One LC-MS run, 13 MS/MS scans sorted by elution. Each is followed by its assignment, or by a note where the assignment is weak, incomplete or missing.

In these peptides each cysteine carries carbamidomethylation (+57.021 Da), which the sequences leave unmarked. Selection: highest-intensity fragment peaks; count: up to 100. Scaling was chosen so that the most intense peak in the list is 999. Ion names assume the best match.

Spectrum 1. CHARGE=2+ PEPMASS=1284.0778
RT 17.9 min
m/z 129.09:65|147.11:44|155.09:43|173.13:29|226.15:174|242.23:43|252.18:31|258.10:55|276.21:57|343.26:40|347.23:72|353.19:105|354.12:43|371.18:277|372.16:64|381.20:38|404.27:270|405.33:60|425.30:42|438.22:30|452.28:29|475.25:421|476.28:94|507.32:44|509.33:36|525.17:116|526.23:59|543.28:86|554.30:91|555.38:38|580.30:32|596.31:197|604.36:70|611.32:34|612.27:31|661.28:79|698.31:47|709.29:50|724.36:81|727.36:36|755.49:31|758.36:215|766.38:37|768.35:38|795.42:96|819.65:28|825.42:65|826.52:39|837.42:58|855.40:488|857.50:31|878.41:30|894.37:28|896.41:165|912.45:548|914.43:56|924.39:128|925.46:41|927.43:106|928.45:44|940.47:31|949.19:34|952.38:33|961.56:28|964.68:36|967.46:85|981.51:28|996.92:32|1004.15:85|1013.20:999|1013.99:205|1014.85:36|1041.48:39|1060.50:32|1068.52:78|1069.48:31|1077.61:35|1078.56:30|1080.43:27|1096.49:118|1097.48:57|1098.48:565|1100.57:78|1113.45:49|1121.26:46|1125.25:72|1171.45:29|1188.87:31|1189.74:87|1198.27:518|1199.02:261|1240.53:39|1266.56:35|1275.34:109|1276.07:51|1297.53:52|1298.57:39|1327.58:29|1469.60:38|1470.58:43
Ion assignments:
  147.11 y1
  475.25 y5
  758.36 y8
  912.45 y10
  1041.48 y11
  1327.58 y15
  825.42 b9
  837.42 y9-H2O
Putative peptide: ATPGSEPKGAAEGSGGDGEGPPGEAGAEK
Estimated probability: 90%
Calculated monoisotopic mass: 2566.1419 Da
Share of listed intensity explained: 15%

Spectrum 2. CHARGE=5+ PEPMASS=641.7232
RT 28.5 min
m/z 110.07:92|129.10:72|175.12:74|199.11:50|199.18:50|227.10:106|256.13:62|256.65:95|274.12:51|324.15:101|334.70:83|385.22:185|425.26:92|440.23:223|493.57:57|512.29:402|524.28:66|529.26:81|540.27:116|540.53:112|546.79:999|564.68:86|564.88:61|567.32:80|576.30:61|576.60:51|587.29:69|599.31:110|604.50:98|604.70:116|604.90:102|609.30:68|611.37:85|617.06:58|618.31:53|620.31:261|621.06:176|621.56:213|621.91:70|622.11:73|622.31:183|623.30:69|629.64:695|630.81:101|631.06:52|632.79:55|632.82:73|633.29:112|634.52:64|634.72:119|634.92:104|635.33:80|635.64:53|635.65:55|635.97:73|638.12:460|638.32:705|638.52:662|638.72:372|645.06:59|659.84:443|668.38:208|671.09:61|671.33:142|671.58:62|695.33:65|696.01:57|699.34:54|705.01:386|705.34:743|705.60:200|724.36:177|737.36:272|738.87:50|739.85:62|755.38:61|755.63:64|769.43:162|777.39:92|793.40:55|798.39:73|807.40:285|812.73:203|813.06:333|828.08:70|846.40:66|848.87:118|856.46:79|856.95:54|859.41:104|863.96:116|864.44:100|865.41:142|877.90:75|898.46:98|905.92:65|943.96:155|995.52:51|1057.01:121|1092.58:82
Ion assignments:
  175.12 y1
  425.26 y3
  512.29 y4
  256.65 y4^2
  611.37 y5
  668.38 y6
  334.70 y6^2
  769.43 y7
  385.22 y7^2
  995.52 y9
  1092.58 y10
  546.79 y10^2
  659.84 y12^2
  440.23 y12^3
  739.85 y13^2
  493.57 y13^3
  604.50 y27^5
  621.91 y28^5
  524.28 b5
  724.36 b7
  738.87 b14^2
  807.40 b15^2
  576.30 b16^3
  943.96 b17^2
  629.64 b17^3
  1057.01 b19^2
  705.01 b19^3
  737.36 b20^3
  812.73 b22^3
  846.40 b23^3
  865.41 b24^3
  256.13 b3-H2O
  798.39 b15-H2O^2
  638.12 p-H2O^5
  638.32 p-NH3^5
  199.11 int(EP-CO)
  227.10 int(EP)
  274.12 int(LC)
  324.15 int(EPP)
  110.07 immonium H
  604.70 y27^5 isotope
  604.90 y27^5 2nd isotope
  622.11 y28^5 isotope
  622.31 y28^5 2nd isotope
  638.52 p-NH3^5 isotope
  638.72 p-NH3^5 2nd isotope
  705.34 b19^3 isotope
  813.06 b22^3 isotope
Putative peptide: VSSLHAEPPESRVSHLCPEPPETGVSHLR
Estimated probability: 99%
Calculated monoisotopic mass: 3203.5782 Da
Share of listed intensity explained: 70%

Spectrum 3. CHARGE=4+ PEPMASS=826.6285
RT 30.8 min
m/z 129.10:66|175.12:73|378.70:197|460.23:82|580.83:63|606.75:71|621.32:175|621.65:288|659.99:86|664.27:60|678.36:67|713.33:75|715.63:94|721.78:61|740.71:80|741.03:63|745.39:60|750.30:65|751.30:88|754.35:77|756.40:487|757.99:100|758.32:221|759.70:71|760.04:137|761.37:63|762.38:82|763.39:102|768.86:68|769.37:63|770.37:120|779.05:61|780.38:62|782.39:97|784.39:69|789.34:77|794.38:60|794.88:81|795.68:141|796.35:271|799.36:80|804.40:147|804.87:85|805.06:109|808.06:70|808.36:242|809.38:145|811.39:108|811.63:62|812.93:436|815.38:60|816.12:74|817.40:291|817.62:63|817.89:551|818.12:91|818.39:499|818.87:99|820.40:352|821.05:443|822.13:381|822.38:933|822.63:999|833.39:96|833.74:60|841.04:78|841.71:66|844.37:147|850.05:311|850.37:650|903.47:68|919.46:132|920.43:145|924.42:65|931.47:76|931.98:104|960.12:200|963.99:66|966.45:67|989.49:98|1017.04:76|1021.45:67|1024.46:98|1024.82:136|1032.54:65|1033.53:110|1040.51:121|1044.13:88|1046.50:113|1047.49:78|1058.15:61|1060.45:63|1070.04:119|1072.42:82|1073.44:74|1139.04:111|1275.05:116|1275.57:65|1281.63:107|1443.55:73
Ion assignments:
  175.12 y1
  756.40 y7
  378.70 y7^2
  919.46 y8
  460.23 y8^2
  1032.54 y9
  580.83 y10^2
  931.47 y16^2
  621.32 y16^3
  1046.50 y18^2
  740.71 y19^3
  1139.04 y20^2
  759.70 y20^3
  754.35 y26^4
  1024.46 y27^3
  1058.15 y28^3
  606.75 b11^2
  664.27 b12^2
  721.78 b13^2
  750.30 b14^2
  1072.42 b19^2
  757.99 b20^3
  795.68 b21^3
  850.05 b22^3
  822.13 p-H2O^4
  822.38 p-NH3^4
  621.65 y16^3 isotope
  760.04 y20^3 isotope
  822.63 p-NH3^4 isotope
  850.37 b22^3 isotope
  931.98 y16^2 isotope
Putative peptide: MTGHHGWGYGQDDGPSHWHKLYPIAQGDR
Estimated probability: 90%
Calculated monoisotopic mass: 3302.4853 Da
Share of listed intensity explained: 43%

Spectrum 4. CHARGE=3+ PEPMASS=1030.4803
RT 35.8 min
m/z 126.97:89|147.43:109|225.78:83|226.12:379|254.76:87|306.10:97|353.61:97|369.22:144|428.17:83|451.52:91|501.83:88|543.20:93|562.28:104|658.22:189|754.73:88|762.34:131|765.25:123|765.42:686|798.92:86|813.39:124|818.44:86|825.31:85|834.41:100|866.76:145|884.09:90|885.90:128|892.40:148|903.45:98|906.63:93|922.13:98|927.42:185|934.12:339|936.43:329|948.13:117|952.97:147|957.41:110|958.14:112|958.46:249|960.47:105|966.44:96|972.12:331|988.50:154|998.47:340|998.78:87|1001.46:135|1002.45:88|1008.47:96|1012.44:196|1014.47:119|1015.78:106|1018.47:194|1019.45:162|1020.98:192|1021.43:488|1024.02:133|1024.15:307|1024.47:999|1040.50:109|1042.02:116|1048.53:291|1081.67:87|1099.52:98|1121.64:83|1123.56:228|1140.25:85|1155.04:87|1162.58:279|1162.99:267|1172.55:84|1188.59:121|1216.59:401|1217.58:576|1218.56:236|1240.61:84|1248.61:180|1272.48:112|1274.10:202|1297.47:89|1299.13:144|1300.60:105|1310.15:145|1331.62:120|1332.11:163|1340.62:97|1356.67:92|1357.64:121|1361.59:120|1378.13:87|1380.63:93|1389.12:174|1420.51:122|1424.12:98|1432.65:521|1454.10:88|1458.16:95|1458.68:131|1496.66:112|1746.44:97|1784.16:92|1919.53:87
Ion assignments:
  369.22 y3
  765.42 y7
  1048.53 y10
  903.45 y16^2
  952.97 y17^2
  988.50 y18^2
  1024.02 y19^2
  1123.56 y21^2
  1216.59 y23^2
  1274.10 y24^2
  1331.62 y25^2
  1389.12 y26^2
  1432.65 y27^2
  1496.66 y28^2
  226.12 b2
  428.17 b4
  543.20 b5
  658.22 b6
  957.41 b18^2
  1021.43 b19^2
  1162.99 b22^2
  1458.16 b28^2
  1380.63 y26-NH3^2
  1424.12 y27-NH3^2
  1012.44 b19-H2O^2
  1024.47 p-H2O^3
Putative peptide: PQSDDDGEAQAAVRASWEQPADGPELPPR
Estimated probability: 99%
Calculated monoisotopic mass: 3088.4122 Da
Share of listed intensity explained: 39%

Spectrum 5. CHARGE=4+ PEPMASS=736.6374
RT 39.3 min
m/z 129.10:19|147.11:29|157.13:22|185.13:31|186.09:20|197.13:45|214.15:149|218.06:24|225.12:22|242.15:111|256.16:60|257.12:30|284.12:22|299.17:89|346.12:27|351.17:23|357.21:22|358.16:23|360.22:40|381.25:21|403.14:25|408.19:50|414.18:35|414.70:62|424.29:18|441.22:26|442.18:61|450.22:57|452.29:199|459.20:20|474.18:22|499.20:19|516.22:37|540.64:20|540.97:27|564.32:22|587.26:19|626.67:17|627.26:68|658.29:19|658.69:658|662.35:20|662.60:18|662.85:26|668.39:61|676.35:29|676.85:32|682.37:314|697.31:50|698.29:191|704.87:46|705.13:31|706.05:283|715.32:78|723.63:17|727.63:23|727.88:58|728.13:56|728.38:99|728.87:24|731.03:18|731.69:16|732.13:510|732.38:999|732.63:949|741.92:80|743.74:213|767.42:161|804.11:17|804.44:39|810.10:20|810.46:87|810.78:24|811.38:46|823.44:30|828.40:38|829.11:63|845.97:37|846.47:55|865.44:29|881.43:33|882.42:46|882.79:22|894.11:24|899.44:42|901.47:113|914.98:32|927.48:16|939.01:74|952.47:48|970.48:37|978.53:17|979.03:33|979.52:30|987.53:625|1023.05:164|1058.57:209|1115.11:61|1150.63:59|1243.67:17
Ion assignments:
  147.11 y1
  360.22 y3
  668.39 y13^2
  741.92 y14^2
  810.46 y15^2
  540.64 y15^3
  845.97 y16^2
  564.32 y16^3
  939.01 y18^2
  987.53 y19^2
  658.69 y19^3
  1023.05 y20^2
  682.37 y20^3
  1058.57 y21^2
  706.05 y21^3
  1115.11 y22^2
  743.74 y22^3
  1150.63 y23^2
  767.42 y23^3
  810.10 y24^3
  829.11 y25^3
  901.47 y27^3
  676.35 y27^4
  242.15 b2
  299.17 b3
  459.20 b4
  516.22 b5
  715.32 b7
  828.40 b8
  899.44 b9
  970.48 b10
  129.10 y1-H2O
  978.53 y19-H2O^2
  225.12 b2-NH3
  442.18 b4-NH3
  499.20 b5-NH3
  627.26 b6-NH3
  697.31 b7-H2O
  698.29 b7-NH3
  811.38 b8-NH3
  881.43 b9-H2O
  952.47 b10-H2O
  214.15 a2
  732.13 p-H2O^4
  732.38 p-NH3^4
  157.13 int(AL-CO)
  185.13 int(AL)
  186.09 int(GQ)
  218.06 int(GC)
  256.16 int(ALA)
  257.12 int(GQA)
  284.12 int(PGE)
  346.12 int(CGQ)
  381.25 int(GPIL)
  403.14 int(GCGQ)
  540.97 y15^3 isotope
  732.63 p-NH3^4 isotope
  846.47 y16^2 isotope
  979.03 y19-H2O^2 isotope
Putative peptide: QLGCGQALAAPGEAHFGPGRGPILLDNVK
Estimated probability: 99%
Calculated monoisotopic mass: 2942.5185 Da
Share of listed intensity explained: 84%

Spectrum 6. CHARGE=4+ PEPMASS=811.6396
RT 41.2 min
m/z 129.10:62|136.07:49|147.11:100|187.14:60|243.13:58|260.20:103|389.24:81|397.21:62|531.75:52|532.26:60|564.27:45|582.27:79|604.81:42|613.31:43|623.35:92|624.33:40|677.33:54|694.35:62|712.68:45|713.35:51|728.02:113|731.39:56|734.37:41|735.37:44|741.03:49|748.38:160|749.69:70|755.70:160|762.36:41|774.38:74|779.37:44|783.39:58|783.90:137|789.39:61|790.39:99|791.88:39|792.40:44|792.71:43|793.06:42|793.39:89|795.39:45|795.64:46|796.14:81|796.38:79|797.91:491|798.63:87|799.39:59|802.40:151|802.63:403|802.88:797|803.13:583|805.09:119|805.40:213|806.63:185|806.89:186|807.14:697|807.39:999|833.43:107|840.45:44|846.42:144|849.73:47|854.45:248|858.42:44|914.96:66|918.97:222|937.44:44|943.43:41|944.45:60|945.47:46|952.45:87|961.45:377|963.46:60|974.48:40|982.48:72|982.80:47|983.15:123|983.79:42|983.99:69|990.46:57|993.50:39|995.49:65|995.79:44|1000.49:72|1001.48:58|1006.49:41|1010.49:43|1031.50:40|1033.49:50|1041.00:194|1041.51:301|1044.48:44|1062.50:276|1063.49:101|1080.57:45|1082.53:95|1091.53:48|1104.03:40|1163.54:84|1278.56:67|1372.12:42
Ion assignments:
  147.11 y1
  260.20 y2
  389.24 y3
  731.39 y6
  846.42 y7
  961.45 y8
  1062.50 y9
  531.75 y9^2
  1163.54 y10
  582.27 y10^2
  1278.56 y11
  623.35 b6
  982.48 b9
  613.31 b11^2
  677.33 b12^2
  748.38 b14^2
  797.91 b15^2
  854.45 b16^2
  918.97 b17^2
  1041.00 b19^2
  694.35 b19^3
  1091.53 b20^2
  728.02 b20^3
  952.45 b26^3
  129.10 y1-H2O
  943.43 y8-H2O
  1044.48 y9-H2O
  937.44 y17-NH3^2
  833.43 b8-H2O
  789.39 b15-NH3^2
  974.48 b18-H2O^2
  1082.53 b20-H2O^2
  187.14 a2
  807.14 p-H2O^4
  807.39 p-NH3^4
  243.13 int(LE)
  1041.51 b19^2 isotope
Putative peptide: TLTGHLPMMKDQAAVLEEDTTDDDNLELK
Estimated probability: 99%
Calculated monoisotopic mass: 3242.5323 Da
Share of listed intensity explained: 50%

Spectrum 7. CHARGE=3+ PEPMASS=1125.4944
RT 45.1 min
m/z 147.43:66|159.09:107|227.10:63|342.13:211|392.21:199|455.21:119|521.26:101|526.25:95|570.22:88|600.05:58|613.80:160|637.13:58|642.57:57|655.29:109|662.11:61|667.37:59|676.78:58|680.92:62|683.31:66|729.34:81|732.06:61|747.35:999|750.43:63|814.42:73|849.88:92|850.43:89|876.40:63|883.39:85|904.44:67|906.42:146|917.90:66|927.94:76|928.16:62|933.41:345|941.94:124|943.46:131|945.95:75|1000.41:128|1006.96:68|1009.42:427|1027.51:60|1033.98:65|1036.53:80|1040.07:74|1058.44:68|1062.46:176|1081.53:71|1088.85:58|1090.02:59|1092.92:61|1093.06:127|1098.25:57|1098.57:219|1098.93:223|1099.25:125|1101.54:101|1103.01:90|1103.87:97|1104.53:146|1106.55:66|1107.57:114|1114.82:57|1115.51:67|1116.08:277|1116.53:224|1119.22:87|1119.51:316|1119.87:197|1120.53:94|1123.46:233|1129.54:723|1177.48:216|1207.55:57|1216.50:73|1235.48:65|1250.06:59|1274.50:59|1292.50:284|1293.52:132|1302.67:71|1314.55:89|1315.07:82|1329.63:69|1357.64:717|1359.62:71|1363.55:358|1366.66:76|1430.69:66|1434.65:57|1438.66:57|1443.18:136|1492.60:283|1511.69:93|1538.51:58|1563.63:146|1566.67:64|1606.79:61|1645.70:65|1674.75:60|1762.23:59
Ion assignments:
  392.21 y4
  521.26 y5
  747.35 y7
  876.40 y8
  933.41 y9
  1062.46 y10
  1177.48 y11
  1292.50 y12
  1363.55 y13
  1492.60 y14
  1563.63 y15
  1009.42 y19^2
  1123.46 y21^2
  1216.50 y22^2
  1566.67 y27^2
  814.42 b6
  943.46 b7
  1129.54 b8
  613.80 b9^2
  1357.64 b10
  849.88 b13^2
  906.42 b14^2
  941.94 b15^2
  1314.55 b22^2
  729.34 y7-H2O
  1274.50 y12-H2O
  1000.41 y19-H2O^2
  227.10 int(PE)
  342.13 int(PED)
  455.21 int(PEDL)
  526.25 int(PEDLA)
  570.22 int(PMPED)
  655.29 int(PEDLAE)
  683.31 int(PMPEDL)
  159.09 immonium W
Putative peptide: LEWQTREWPMPEDLAEADDEGEPEEGTSK
Estimated probability: 99%
Calculated monoisotopic mass: 3373.4569 Da
Share of listed intensity explained: 56%

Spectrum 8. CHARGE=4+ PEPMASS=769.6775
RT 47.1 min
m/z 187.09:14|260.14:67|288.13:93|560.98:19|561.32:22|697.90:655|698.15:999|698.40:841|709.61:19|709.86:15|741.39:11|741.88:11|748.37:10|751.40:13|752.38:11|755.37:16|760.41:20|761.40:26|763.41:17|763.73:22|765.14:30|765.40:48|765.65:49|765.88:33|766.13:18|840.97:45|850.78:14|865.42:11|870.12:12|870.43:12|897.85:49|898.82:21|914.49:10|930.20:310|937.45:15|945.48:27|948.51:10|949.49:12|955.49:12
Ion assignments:
  840.97 y17^2
  560.98 y17^3
  897.85 y26^3
  930.20 y27^3
  697.90 y27^4
  288.13 b2
  698.40 b12^2
  949.49 b8-H2O
  260.14 a2
  561.32 y17^3 isotope
  698.15 y27^4 isotope
Putative peptide: TWPPELSRTLTLPAASASSSPRPLLTGLR
Estimated probability: 60%

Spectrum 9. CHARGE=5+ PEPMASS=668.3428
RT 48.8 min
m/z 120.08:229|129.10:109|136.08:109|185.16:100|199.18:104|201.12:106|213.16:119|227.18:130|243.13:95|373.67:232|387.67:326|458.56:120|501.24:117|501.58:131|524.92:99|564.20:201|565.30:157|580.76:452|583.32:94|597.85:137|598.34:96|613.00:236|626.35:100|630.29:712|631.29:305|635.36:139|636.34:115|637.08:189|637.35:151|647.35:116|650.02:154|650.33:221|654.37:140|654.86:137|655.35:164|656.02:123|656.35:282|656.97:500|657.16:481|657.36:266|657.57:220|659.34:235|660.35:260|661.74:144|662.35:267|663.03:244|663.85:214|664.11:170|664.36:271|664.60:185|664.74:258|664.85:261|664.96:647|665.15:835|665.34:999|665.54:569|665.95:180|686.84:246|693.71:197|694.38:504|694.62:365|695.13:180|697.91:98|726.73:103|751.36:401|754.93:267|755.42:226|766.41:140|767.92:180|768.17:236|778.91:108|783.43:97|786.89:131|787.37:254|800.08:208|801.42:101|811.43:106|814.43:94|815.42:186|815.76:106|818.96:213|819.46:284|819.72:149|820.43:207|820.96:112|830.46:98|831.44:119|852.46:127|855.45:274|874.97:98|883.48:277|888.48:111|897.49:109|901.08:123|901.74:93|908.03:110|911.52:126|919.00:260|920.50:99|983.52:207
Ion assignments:
  597.85 y10^2
  697.91 y12^2
  754.93 y13^2
  818.96 y14^2
  883.48 y15^2
  919.00 y16^2
  613.00 y16^3
  983.52 y17^2
  656.02 y17^3
  693.71 y18^3
  726.73 y19^3
  855.45 y23^3
  564.20 b4
  387.67 b6^2
  580.76 b10^2
  630.29 b11^2
  686.84 b12^2
  751.36 b13^2
  501.24 b13^3
  786.89 b14^2
  524.92 b14^3
  874.97 y15-NH3^2
  664.74 p-H2O^5
  501.58 b13^3 isotope
  819.46 y14^2 isotope
Putative peptide: HCEHPISGLEVLEAEQNSLHLCLLGLGRR
Estimated probability: 90%
Calculated monoisotopic mass: 3336.6819 Da
Share of listed intensity explained: 27%

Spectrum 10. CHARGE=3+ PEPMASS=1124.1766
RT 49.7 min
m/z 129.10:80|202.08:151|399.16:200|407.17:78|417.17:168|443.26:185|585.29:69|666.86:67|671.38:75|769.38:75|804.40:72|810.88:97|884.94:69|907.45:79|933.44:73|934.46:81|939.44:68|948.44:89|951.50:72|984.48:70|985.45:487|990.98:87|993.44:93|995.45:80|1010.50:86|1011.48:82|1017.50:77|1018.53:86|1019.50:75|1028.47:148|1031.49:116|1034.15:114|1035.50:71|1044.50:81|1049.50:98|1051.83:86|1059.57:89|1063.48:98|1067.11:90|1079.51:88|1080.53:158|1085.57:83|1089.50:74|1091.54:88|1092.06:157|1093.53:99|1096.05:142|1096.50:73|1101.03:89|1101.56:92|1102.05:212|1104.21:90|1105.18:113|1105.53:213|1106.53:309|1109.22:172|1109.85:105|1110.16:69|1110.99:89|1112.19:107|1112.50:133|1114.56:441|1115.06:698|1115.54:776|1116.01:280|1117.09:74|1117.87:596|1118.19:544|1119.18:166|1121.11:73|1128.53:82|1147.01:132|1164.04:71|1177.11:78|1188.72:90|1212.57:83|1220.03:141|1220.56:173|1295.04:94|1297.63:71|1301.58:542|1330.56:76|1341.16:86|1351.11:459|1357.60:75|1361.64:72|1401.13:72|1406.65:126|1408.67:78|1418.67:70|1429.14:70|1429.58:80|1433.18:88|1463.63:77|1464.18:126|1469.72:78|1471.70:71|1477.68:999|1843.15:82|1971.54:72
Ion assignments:
  1297.63 y10
  1110.99 y18^2
  1220.03 y20^2
  1301.58 y21^2
  1351.11 y22^2
  1429.14 y24^2
  1477.68 y25^2
  202.08 b2
  417.17 b4
  769.38 b8
  1079.51 b10
  399.16 b4-H2O
  1118.19 p-H2O^3
Putative peptide: NSSQPGVVYFADDDNTYSLELFEEMRSTR
Estimated probability: 90%
Calculated monoisotopic mass: 3369.5096 Da
Share of listed intensity explained: 24%

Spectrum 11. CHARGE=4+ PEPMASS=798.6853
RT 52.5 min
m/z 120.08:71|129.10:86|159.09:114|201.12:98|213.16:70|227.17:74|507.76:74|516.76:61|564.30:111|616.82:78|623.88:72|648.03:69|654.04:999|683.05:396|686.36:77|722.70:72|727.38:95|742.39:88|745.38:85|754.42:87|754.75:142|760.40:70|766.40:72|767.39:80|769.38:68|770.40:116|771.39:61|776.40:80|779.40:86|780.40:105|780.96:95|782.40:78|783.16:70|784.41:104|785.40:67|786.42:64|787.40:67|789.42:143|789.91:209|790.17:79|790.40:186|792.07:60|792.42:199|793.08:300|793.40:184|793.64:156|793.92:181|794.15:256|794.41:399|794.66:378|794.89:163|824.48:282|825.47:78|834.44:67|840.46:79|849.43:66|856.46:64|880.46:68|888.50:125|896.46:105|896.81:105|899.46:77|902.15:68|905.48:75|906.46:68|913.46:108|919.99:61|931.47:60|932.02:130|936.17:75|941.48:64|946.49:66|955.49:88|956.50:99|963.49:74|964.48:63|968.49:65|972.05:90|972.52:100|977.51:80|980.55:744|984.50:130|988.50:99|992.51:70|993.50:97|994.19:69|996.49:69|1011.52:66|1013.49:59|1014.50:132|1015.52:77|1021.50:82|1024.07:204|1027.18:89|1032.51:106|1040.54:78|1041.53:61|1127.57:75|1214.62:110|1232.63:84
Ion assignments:
  623.88 y11^2
  780.96 y14^2
  824.48 y15^2
  888.50 y16^2
  932.02 y17^2
  980.55 y18^2
  654.04 y18^3
  1024.07 y19^2
  683.05 y19^3
  754.42 y21^3
  902.15 y25^3
  201.12 b2
  931.47 b8
  1032.51 b9
  1232.63 b11
  129.10 y1-H2O
  972.05 y18-NH3^2
  913.46 b8-H2O
  1014.50 b9-H2O
  1127.57 b10-H2O
  1214.62 b11-H2O
  159.09 immonium W
  754.75 y21^3 isotope
Putative peptide: LSWTWGSLTLSPSQSSNLGVLELPRVHVK
Estimated probability: 90%
Calculated monoisotopic mass: 3190.7139 Da
Share of listed intensity explained: 36%

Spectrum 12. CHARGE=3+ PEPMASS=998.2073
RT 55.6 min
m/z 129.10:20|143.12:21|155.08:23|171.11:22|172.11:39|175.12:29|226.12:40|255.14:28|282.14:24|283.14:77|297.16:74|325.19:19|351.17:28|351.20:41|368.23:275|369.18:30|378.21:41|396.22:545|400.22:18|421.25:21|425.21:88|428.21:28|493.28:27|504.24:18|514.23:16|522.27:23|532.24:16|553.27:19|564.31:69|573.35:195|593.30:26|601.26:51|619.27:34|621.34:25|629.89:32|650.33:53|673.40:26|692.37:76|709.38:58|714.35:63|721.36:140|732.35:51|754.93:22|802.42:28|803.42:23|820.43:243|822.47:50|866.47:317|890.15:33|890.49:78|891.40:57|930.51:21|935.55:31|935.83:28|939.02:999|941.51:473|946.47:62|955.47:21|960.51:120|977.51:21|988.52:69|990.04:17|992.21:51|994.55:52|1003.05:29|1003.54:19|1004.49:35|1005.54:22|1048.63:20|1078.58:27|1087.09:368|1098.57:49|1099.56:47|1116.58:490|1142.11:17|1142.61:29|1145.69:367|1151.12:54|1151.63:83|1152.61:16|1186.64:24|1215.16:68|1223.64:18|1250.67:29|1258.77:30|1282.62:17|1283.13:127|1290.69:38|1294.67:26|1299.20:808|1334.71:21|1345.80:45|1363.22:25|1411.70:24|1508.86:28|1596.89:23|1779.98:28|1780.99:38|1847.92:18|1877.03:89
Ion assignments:
  175.12 y1
  421.25 y3
  709.38 y5
  822.47 y6
  935.55 y7
  1048.63 y8
  1145.69 y9
  573.35 y9^2
  1258.77 y10
  629.89 y10^2
  1345.80 y11
  673.40 y11^2
  1508.86 y12
  754.93 y12^2
  1779.98 y15
  890.49 y15^2
  1877.03 y16
  939.02 y16^2
  1003.05 y17^2
  1087.09 y19^2
  1151.12 y20^2
  1186.64 y21^2
  1215.16 y22^2
  1250.67 y23^2
  1299.20 y24^2
  1334.71 y25^2
  1363.22 y26^2
  941.51 y27^3
  960.51 y28^3
  171.11 b2
  325.19 b4
  396.22 b5
  493.28 b6
  564.31 b7
  621.34 b8
  692.37 b9
  820.43 b10
  988.52 b12
  1116.58 b13
  1847.92 b20
  930.51 y16-NH3^2
  1078.58 y19-NH3^2
  1142.11 y20-H2O^2
  1142.61 y20-NH3^2
  1290.69 y24-NH3^2
  378.21 b5-H2O
  802.42 b10-H2O
  1098.57 b13-H2O
  1099.56 b13-NH3
  143.12 a2
  368.23 a5
  992.21 p-H2O^3
  155.08 int(GP)
  226.12 int(QP)
  282.14 int(PPS)
  283.14 int(GPGA)
  297.16 int(AQP)
  369.18 int(PPSS)
  425.21 int(QPAQ)
  522.27 int(PAGAQP)
  532.24 int(PPSSY)
  619.27 int(PPSSYS)
  1151.63 y20^2 isotope
  1780.99 y15 isotope
Putative peptide: LGPGAPAGAQPAQPPSSYSLPLLLCKVFR
Estimated probability: 99%
Calculated monoisotopic mass: 2991.6004 Da
Share of listed intensity explained: 81%

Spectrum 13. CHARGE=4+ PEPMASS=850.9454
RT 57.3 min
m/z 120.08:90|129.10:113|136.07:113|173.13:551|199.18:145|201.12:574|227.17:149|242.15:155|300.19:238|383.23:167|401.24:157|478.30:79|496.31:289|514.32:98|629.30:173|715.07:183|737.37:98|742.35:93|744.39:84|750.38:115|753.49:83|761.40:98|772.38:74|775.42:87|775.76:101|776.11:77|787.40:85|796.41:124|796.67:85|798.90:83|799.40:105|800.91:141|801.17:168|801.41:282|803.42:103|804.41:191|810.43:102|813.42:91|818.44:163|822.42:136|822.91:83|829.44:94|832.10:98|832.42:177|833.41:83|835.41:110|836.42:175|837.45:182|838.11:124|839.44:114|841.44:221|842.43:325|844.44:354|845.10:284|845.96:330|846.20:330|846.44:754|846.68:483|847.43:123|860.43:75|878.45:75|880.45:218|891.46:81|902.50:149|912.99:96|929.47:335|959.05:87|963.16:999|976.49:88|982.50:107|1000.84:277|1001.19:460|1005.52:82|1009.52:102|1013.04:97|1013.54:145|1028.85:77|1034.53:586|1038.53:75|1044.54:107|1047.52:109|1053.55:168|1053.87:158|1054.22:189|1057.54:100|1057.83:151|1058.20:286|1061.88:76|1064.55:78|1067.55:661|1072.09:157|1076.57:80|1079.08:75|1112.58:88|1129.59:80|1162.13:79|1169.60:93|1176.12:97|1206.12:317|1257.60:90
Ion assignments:
  1206.12 y20^2
  804.41 y20^3
  837.45 y21^3
  880.45 y22^3
  929.47 y23^3
  963.16 y24^3
  1000.84 y25^3
  1034.53 y26^3
  1067.55 y27^3
  201.12 b2
  300.19 b3
  401.24 b4
  514.32 b5
  129.10 y1-H2O
  383.23 b4-H2O
  496.31 b5-H2O
  173.13 a2
  846.44 p-H2O^4
  846.68 p-NH3^4
  120.08 immonium F
Putative peptide: SIVTITFEVPGNAKEEHLNMFIQNLLWEK
Estimated probability: 90%
Calculated monoisotopic mass: 3399.7537 Da
Share of listed intensity explained: 41%

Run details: Sample details: run type: standard. Precursors were fragmented using HCD. Material: synthetic peptides.